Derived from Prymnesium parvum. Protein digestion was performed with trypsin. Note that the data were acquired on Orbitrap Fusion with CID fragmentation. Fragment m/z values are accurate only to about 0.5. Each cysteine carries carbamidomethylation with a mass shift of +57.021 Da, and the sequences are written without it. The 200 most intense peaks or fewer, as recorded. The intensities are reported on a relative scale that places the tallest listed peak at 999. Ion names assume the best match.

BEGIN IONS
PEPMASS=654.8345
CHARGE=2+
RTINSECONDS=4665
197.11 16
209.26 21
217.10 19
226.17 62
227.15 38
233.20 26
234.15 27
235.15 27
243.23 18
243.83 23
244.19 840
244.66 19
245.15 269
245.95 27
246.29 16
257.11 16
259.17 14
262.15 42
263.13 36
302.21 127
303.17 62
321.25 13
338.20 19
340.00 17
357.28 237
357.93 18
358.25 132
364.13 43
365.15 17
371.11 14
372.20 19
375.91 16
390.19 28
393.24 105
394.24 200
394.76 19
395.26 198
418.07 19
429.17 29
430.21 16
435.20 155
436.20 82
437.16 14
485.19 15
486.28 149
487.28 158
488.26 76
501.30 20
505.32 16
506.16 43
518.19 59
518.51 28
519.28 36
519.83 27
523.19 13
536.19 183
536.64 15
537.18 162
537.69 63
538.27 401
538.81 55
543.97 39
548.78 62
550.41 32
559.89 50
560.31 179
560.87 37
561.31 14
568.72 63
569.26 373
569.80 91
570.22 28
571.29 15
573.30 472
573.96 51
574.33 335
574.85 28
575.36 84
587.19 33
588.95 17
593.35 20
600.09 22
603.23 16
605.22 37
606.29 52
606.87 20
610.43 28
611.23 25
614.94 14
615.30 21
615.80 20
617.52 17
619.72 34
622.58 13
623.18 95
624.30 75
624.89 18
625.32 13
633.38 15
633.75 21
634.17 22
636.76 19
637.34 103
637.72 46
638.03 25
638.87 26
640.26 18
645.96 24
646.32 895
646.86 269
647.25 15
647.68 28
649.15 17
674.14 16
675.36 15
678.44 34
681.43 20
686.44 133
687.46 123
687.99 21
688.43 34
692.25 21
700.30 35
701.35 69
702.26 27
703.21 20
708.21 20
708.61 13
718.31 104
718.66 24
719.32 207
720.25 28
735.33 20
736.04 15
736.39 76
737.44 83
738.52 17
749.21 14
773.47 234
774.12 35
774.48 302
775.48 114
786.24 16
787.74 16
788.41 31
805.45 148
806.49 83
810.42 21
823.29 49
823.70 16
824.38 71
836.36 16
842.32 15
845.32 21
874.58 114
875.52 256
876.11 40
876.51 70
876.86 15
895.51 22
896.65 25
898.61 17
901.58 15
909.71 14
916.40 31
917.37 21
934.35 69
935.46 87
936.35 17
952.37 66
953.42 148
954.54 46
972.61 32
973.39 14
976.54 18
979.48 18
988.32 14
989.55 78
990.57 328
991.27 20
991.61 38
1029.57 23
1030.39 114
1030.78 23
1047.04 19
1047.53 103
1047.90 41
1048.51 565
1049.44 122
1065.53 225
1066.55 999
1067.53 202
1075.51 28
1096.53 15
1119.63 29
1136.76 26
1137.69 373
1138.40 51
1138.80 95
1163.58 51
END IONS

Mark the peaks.
- 226.17: y2-H2O
- 244.19: y2
- 302.21: b3-H2O
- 357.28: y3
- 435.20: b4
- 486.28: y4
- 518.19: b5-H2O
- 536.19: b5
- 569.26: y10²⁺
- 573.30: y5
- 623.18: b6
- 646.32: prec-H2O²⁺
- 686.44: y6
- 718.31: b7-H2O
- 736.39: b7
- 773.47: y7
- 805.45: b8-H2O
- 806.49: b8-H2O 13C
- 874.58: y8
- 952.37: b9
- 989.55: y9
- 1047.53: b10-H2O
- 1065.53: b10

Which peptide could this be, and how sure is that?
1. ATFDTSISEIPK - 0.99

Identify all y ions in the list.
y2, y3, y4, y5, y6, y7, y8, y9 and y10.

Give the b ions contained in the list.
b4, b5, b6, b7, b9 and b10.

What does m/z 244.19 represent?
Identity of m/z 244.19: y2 - the last 2 residues (PK), charge 1+.

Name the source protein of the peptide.
TauD/TfdA-like domain-containing protein (AB1Y20_009314, A0AB34K0D8), residues 52 to 63.